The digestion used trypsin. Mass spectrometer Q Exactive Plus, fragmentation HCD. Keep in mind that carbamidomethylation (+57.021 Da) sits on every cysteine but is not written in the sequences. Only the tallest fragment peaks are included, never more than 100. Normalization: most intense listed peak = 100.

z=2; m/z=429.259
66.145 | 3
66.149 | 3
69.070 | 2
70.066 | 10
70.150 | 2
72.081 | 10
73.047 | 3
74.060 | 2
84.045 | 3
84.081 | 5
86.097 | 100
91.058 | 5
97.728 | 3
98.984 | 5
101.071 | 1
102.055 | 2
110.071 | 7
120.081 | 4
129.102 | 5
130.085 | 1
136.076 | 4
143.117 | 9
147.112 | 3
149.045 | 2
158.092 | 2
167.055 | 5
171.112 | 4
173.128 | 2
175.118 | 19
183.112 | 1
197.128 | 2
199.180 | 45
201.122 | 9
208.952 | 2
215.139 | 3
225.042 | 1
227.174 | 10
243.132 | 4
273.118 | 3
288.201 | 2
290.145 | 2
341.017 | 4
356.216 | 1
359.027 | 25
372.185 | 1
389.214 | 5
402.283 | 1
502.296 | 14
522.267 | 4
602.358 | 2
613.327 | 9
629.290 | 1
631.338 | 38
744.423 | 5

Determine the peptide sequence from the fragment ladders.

For the precursor at m/z 429.259 in charge state 2+, the neutral mass is 856.503 Da.

y series, read from the C-terminus, beginning at water plus a proton (19.018):
y1 175.118: +156.100 = R
y2 290.145: +115.027 = D
y3 389.214: +99.069 = V
y4 502.296: +113.082 = L/I
y5 631.338: +129.042 = E
y6 744.423: +113.085 = L/I
From the last y ion to the intact peptide (MH+): 113.09 = L/I

b ions in order from the N-terminus, measured from a proton (1.007):
b2 227.174: +226.167 = maybe L/I + L/I
b3 356.216: +129.042 = E

Matched peptide: LIELVDR. Calculated mass: 856.502 Da. The ladders do not distinguish L from I.

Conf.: very high, 99%
Peak labels: V immonium at 72.08, E-H2O immonium at 84.05, L/I immonium at 86.10, E immonium at 102.06, y1-NH3 at 158.09, y1 at 175.12, a2 at 199.18, int(IE-CO) at 215.14, b2 at 227.17, int(IE) at 243.13, y2-NH3 at 273.12, y2 at 290.15, b3 at 356.22, y3-NH3 at 372.19, y3 at 389.21, y4 at 502.30, y5-H2O at 613.33, y5 at 631.34, y6 at 744.42